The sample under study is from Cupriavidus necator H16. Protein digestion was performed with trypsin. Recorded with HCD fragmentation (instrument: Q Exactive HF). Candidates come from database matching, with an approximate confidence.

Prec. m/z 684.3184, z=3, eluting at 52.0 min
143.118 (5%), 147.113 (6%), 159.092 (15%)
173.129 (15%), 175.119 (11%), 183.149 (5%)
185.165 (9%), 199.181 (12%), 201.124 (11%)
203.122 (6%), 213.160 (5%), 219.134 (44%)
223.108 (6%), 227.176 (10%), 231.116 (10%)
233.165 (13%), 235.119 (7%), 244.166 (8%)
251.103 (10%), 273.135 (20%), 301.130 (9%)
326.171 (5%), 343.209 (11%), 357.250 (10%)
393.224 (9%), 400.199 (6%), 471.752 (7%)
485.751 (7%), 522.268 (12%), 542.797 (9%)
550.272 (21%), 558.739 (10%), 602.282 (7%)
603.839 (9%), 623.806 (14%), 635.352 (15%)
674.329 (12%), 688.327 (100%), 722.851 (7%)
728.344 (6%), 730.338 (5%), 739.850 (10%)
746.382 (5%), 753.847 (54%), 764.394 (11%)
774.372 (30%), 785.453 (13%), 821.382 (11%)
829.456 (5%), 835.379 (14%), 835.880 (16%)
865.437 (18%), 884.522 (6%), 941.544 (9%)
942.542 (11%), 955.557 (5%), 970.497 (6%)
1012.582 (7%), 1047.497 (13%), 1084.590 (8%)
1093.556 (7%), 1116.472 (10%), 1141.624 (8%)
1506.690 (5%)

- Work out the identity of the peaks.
  201.12	y2-H2O
219.13	y2
326.17	int PVE
485.75	b8²⁺
550.27	b9²⁺
602.28	int PVEFE
623.81	b10²⁺
688.33	b11²⁺
746.38	a6
753.85	b12²⁺
774.37	b6
835.38	b13²⁺
835.88	b13²⁺ 13C
970.50	b8
1506.69	b12

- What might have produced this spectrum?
  FRMTTHPVEFEMYYSL (very strong, 99%)
Another precursor seems to contribute: NWVMIPHVTNHDEADITELEAFR (4+), giving y1 175.12, b2 301.13, y3 393.22, b3 400.20, y4 522.27, y5 635.35, y6 764.39, y7 865.44, y9 1093.56